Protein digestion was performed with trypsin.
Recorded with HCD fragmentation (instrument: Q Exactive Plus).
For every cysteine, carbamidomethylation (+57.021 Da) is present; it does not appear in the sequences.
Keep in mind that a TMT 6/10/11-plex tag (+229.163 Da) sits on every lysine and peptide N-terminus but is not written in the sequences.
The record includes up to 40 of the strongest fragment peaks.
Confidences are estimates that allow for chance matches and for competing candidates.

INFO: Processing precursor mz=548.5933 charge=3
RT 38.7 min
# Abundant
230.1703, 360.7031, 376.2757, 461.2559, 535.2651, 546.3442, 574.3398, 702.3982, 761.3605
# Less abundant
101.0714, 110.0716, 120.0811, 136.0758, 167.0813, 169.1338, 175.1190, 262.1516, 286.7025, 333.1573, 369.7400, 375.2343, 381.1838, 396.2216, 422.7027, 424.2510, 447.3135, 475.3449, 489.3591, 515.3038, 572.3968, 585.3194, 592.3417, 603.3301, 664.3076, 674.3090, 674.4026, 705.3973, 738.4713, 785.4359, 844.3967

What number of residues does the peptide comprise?
12 residues in total.

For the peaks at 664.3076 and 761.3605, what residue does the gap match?
Gap of 97.0529 observed, consistent with residue mass 97.0528 for proline (P).

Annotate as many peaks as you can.
mz,ion
101.0714,immonium Q
175.1190,y1
230.1703,whole tag
262.1516,y2
375.2343,y3
381.1838,y6++
422.7027,y7-H3PO4++
461.2559,b3
535.2651,y4
546.3442,a4
574.3398,b4
664.3076,y5
674.4026,a5
702.3982,b5
761.3605,y6
785.4359,b6-H3PO4
844.3967,y7-H3PO4

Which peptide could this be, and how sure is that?
SSGLQT[+79.9663]PECLSR, probability 0.99